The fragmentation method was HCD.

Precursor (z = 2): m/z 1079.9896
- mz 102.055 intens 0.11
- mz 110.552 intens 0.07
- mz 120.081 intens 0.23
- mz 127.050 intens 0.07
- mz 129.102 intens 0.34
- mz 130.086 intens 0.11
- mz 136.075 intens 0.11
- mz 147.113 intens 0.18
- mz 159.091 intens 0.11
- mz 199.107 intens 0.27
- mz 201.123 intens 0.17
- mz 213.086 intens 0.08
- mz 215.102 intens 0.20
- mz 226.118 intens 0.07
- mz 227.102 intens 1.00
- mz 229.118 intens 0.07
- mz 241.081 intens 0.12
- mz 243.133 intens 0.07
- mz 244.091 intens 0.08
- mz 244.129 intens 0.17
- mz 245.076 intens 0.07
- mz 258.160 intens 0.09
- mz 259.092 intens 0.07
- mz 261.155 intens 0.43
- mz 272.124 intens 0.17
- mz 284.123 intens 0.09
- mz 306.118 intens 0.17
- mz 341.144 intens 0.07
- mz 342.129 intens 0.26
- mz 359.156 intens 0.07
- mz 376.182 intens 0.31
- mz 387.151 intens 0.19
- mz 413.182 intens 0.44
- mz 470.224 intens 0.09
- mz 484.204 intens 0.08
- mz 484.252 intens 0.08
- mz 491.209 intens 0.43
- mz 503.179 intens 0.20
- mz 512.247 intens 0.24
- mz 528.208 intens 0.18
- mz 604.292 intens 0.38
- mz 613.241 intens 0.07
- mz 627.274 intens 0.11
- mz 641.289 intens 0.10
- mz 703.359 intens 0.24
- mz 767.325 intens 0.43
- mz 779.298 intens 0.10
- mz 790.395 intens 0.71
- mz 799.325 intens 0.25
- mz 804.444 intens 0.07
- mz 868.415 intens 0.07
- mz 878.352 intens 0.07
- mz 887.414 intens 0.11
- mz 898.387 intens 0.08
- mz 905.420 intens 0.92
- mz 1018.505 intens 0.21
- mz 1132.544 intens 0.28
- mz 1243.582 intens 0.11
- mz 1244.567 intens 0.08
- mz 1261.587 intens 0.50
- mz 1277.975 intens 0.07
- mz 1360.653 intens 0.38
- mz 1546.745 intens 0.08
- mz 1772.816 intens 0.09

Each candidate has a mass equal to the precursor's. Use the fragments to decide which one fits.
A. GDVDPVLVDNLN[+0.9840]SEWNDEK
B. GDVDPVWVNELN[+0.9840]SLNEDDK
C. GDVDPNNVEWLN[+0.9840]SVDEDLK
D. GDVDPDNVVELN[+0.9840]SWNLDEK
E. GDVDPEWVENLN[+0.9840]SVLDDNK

E, that is, GDVDPEWVENLN[+0.9840]SVLDDNK. The b and y ion matches total 5 for A, 6 for B, 5 for C, 5 for D and 20 for E.

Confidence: 99%
Assigned peaks: imm. E at 102.055, y1-18 at 129.102, y1-17 at 130.086, y1 at 147.113, imm. W at 159.091, internal PE-28 at 199.107, internal VE-28 at 201.123, internal DP at 213.086, internal DV at 215.102, internal PE at 227.102, internal VE at 229.118, internal EN at 244.091, a3 at 244.129, y2 at 261.155, b3 at 272.124, internal DPE at 342.129, y3-17 at 359.156, y3 at 376.182, b4 at 387.151, internal PEW at 413.182, b5 at 484.204, y4 at 491.209, internal PEWV at 512.247, internal DPEW at 528.208, y5 at 604.292, b6 at 613.241, internal PEWVE at 641.289, y6 at 703.359, y7 at 790.395, b7 at 799.325, y8-18 at 887.414, b8 at 898.387, y8 at 905.420, y9 at 1018.505, y10 at 1132.544, y11-18 at 1243.582, y11-17 at 1244.567, y11 at 1261.587, y12 at 1360.653, y13 at 1546.745, y15 at 1772.816